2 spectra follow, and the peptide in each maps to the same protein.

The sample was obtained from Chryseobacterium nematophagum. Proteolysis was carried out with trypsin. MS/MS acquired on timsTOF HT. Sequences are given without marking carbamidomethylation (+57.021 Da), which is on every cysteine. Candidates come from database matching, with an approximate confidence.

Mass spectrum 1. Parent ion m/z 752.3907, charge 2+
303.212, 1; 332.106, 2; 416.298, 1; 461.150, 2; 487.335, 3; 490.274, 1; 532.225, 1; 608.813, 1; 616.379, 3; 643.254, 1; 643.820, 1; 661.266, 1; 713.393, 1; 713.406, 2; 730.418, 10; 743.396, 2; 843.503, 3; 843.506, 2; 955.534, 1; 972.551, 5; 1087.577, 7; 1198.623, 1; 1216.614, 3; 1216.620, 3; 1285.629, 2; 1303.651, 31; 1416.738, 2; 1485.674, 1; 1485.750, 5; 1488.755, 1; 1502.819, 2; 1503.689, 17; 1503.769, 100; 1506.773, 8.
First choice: SISEDEINEALRK - near certain, 99%
Ions assigned: y2 (303.212), internal SED (332.106), y3 (416.298), internal SEDE (461.150), y4 (487.335), b5 (532.225), y10++ (608.813), y5 (616.379), b6-H2O (643.254), y11-NH3++ (643.820), b6 (661.266), y6-NH3 (713.393), y6 (730.418), y7 (843.503), y8-NH3 (955.534), y8 (972.551), y9 (1087.577), y10-H2O (1198.623), y10 (1216.614), y11-H2O (1285.629), y11 (1303.651), y12 (1416.738), prec (1503.769)

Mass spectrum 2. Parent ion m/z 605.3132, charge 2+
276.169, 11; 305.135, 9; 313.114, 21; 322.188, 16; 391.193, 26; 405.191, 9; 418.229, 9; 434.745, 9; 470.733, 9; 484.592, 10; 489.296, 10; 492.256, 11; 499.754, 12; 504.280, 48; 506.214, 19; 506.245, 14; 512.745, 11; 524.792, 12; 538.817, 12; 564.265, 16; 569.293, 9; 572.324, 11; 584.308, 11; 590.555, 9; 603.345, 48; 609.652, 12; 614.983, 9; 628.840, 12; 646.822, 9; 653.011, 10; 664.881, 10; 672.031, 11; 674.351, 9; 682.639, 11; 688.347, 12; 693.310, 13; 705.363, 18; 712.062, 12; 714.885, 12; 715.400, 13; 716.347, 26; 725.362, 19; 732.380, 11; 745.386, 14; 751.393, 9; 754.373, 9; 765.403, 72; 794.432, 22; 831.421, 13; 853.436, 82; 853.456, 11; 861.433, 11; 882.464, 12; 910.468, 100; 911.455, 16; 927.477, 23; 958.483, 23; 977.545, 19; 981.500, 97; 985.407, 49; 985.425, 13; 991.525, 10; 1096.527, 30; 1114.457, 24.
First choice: LDAGSYVLN(deam)TR - near certain, 98%
Ions assigned: y2 (276.169), y3 (391.193), y4 (504.280), y5 (603.345), y7 (853.436), y8 (910.468), y9 (981.500), y10 (1096.527)

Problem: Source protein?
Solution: Elongation factor G (fusA, A0A3M7LG00).

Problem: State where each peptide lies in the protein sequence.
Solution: SISEDEINEALRK (247-259), LDAGSYVLNTR (347-357).

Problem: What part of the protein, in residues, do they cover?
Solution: Coverage: 24 of 705 residues, 3%.